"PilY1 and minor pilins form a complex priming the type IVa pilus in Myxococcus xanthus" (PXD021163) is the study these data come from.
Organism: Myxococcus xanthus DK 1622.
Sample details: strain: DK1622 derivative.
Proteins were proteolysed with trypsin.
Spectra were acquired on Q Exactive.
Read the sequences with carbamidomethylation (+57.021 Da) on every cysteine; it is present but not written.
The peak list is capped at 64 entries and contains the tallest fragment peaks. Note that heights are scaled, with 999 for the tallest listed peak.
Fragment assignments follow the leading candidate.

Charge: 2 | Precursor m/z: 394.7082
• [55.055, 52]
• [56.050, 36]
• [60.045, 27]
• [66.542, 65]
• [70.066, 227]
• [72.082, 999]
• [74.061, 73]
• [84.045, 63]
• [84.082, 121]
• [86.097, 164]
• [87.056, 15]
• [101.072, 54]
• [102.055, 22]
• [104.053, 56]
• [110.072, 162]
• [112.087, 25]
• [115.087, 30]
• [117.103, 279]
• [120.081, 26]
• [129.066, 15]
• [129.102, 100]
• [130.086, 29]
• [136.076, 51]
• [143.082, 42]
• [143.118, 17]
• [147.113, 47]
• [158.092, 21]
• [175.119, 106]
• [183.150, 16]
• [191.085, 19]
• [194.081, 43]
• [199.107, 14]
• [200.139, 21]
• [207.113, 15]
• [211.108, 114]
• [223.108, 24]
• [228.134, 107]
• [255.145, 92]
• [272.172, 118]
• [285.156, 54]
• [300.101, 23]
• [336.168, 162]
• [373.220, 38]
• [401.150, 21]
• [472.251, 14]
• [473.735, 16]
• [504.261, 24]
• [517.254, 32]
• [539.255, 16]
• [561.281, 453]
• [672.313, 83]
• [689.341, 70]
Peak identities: [(175.119, "y1 +R"), (272.172, "y2 +P"), (373.220, "y3 +T"), (504.261, "y4 +M"), (561.281, "y5 +G"), (689.341, "y6 +Q"), (228.134, "b2 +VQ"), (285.156, "b3 +G"), (158.092, "y1-NH3"), (255.145, "y2-NH3"), (672.313, "y6-NH3"), (336.168, "y6-H2O²⁺"), (211.108, "b2-NH3"), (200.139, "a2"), (199.107, "internal TP"), (70.066, "imm P"), (72.082, "imm V"), (74.061, "imm T"), (84.045, "imm Q-NH3"), (101.072, "imm Q"), (104.053, "imm M"), (112.087, "imm R-NH3")]
Top hit: VQGMTPR [99%]
Modifications: none; Elemental formula: C32H57N11O10S; Theoretical neutral mass: 787.4011 Da; Precursor mass error: +1.0 ppm; Matched intensity: 66%; Bonds covered: 6 of 6; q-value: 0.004; Source protein: Elongation factor G 2 (fusA2, Q1D777)